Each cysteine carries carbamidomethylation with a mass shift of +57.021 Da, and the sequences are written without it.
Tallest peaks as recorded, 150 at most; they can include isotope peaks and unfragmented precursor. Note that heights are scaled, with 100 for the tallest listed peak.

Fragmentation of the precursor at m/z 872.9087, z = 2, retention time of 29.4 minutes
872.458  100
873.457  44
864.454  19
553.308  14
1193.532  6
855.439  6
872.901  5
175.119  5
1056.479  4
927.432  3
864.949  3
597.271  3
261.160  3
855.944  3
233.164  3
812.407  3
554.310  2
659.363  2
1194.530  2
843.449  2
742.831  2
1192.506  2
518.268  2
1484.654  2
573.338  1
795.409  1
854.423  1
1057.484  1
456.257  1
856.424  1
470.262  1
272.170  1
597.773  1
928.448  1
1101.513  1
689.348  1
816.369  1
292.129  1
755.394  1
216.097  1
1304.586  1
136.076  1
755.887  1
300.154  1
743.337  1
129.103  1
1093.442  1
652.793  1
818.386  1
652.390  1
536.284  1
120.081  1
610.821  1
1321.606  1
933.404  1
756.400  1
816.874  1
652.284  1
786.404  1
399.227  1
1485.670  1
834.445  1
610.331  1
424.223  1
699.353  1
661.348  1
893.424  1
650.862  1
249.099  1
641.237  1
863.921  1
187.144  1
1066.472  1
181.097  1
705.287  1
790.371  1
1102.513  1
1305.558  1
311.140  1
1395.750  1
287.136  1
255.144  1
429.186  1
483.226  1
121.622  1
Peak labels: y1 (175.119), y2 (272.170), y4 (456.257), y5 (553.308), y7 (812.407), y8 (927.432), y9 (1056.479), y10 (1193.532), y10 2+ (597.271), y11 (1321.606), y12 (1484.654), y12 2+ (742.831), y13 2+ (816.369), b2 (261.160), b3 (424.223), b5 (689.348), b6 (818.386), b7 (933.404), b8 (1093.442), b9 (1192.506), y2-NH3 (255.144), y5-NH3 (536.284), y11-NH3 (1304.586), y11-NH3 2+ (652.793), a2 (233.164), a5 (661.348), YQ internal (292.129), FY internal (311.140), YQH internal (429.186), Imm-F (120.081), Imm-Y (136.076), y5 isotope (554.310), y10 2+ isotope (597.773), y12 2+ isotope (743.337), y13 2+ isotope (816.874), y9 isotope (1057.484), y10 isotope (1194.530), y12 isotope (1485.670)
Candidate: IFYQHEDCVPPSPR
Certainty: 0.99
Modified residues: only the fixed ones; Molecular formula: C78H113N21O23S; Mass error: -0.6 ppm; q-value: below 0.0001; Neutral mass: 1743.803 Da; Residues whose order the peaks leave open: P11-S12

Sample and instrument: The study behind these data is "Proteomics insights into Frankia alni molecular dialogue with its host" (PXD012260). The sample was sourced from Frankia alni ACN14a. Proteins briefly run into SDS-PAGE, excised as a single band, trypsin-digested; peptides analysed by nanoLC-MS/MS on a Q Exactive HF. Conditions of this sample: strain: ACN14a. Enzyme: trypsin.